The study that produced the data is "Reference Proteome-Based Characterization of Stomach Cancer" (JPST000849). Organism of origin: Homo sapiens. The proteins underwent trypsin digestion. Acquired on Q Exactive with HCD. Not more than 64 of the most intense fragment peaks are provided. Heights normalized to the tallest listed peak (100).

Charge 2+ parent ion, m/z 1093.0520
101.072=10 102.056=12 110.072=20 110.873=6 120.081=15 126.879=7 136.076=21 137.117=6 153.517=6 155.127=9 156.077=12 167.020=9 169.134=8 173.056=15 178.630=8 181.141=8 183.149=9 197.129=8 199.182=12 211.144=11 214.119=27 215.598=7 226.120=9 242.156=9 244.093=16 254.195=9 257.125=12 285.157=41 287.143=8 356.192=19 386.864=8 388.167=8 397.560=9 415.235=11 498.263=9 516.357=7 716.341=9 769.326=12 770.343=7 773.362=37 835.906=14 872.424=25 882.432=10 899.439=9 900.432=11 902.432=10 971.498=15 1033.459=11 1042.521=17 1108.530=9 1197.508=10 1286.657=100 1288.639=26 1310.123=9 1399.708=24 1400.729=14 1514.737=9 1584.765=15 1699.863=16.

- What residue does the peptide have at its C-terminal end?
  The residue is lysine (K).

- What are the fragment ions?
  Imm-Q 101.072, Imm-E 102.056, Imm-F 120.081, y1-18 137.117, y1 155.127, internal LP-28 183.149, internal LP 211.144, b2 214.119, y2 254.195, internal NAA 257.125, b3 285.157, b4 356.192, internal NAAM 388.167, internal PFAV 415.235, y4 498.263, y6 716.341, b8-17 769.326, y7 773.362, y8 872.424, b9 899.439, y9 971.498, y10 1042.521, y12 1286.657

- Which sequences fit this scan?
  VNAAMNGQLPFAVVGSMDEVK(+8.01)
Estimated probability: 99%